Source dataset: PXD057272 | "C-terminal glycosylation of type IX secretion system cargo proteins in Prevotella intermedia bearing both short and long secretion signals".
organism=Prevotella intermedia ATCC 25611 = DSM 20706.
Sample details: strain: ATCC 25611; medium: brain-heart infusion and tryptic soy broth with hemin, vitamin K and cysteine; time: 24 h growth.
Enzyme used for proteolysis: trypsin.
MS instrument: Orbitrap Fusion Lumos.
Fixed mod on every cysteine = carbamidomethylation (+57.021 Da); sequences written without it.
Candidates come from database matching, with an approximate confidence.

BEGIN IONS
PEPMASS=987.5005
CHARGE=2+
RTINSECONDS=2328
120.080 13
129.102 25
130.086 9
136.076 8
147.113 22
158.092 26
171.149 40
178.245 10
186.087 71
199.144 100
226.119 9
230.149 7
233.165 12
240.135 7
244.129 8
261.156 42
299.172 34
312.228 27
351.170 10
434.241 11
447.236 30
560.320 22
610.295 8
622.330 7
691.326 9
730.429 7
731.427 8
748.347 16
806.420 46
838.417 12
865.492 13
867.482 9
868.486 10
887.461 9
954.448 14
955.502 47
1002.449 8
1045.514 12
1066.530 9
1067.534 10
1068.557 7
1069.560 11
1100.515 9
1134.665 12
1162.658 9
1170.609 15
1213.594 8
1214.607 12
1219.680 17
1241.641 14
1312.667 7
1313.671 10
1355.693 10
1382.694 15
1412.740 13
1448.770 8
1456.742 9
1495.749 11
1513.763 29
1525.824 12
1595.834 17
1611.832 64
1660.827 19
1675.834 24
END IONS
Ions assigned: y1 +K = 147.113 | y3 +GM[Oxidation] = 351.170 | y15 = 1675.834 | y15++ = 838.417 | b2 +NA = 186.087 | b3 +I = 299.172 | b8 = 865.492 | b11 +PSL = 1162.658 | b12 +G = 1219.680 | y1-H2O = 129.102 | y1-NH3 = 130.086 | y2-CH4SO = 230.149 | y4-CH4SO = 434.241 | y6-CH4SO = 691.326 | y7-CH4SO = 748.347 | y10-CH4SO = 1045.514 | y15-CH4SO = 1611.832 | y15-CH4SO++ = 806.420 | a2 = 158.092 | a11 = 1134.665 | prec-CH4SO++ = 955.502 | immonium F = 120.080
Likeliest peptide: NAIPALREPSLGPCFGM[Oxidation]K
How sure: 0.90
Close rivals: none
Modifications: oxidation on M17
Chemical formula: C86H140N24O25S2
Monoisotopic mass: 1972.9863 Da
Mass error: +0.1 ppm
Share of listed intensity explained: 44%
Bond coverage: 7 of 17
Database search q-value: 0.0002
Organism: Prevotella intermedia
Neutral mass: 1972.986 Da
Order not shown by the fragments: N1-A2, P4-E8, P9-L11, P13-F15, G16-M17
Apparently also in the isolation window: VVLFGTNATSNHAVIWNK (2+), giving b2 = 199.144 | y2 = 261.156 | b3 = 312.228 | y3 = 447.236 | y4 = 560.320 | y6 = 730.429 | y7 = 867.482 | y9 = 1068.557 | b13 = 1312.667